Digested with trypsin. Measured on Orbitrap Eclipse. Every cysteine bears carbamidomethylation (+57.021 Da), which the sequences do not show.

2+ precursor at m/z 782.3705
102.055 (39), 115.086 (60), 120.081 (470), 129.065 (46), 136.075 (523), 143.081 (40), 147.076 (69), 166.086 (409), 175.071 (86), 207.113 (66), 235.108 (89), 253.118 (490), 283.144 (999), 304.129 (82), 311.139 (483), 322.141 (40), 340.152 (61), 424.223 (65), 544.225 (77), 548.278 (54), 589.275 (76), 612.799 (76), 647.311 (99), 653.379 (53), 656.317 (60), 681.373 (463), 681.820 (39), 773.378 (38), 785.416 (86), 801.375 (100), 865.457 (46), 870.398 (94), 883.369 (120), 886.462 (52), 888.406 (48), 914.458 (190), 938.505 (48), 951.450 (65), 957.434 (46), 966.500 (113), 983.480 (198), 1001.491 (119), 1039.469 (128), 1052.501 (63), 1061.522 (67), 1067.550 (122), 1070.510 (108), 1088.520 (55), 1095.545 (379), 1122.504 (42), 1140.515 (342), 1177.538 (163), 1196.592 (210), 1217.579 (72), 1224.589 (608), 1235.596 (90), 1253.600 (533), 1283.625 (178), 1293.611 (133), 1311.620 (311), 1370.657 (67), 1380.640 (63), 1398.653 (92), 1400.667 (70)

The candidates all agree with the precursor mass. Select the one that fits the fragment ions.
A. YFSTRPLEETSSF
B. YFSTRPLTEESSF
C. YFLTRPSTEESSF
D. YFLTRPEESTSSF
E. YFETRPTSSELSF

C, sequence YFLTRPSTEESSF.

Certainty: near certain
Peak annotations: {"imm E": 102.06, "imm F": 120.08, "imm Y": 136.08, "int. SS-CO": 147.08, "y1": 166.09, "int. SS": 175.07, "y2-H2O": 235.11, "y2": 253.12, "a2": 283.14, "b2": 311.14, "y3-H2O": 322.14, "y3": 340.15, "b3": 424.22, "int. PSTEE": 544.23, "b9++": 548.28, "b10++": 612.80, "b11-H2O++": 647.31, "a5": 653.38, "b11++": 656.32, "b5": 681.37, "b7": 865.46, "y8": 883.37, "a8": 938.51, "b8": 966.50, "y9": 1039.47, "a9": 1067.55, "b9": 1095.55, "y10-H2O": 1122.50, "y10": 1140.52, "a10": 1196.59, "b10": 1224.59, "y11-H2O": 1235.60, "y11": 1253.60, "a11": 1283.63, "b11-H2O": 1293.61, "b11": 1311.62, "a12": 1370.66, "b12-H2O": 1380.64, "b12": 1398.65, "y12": 1400.67}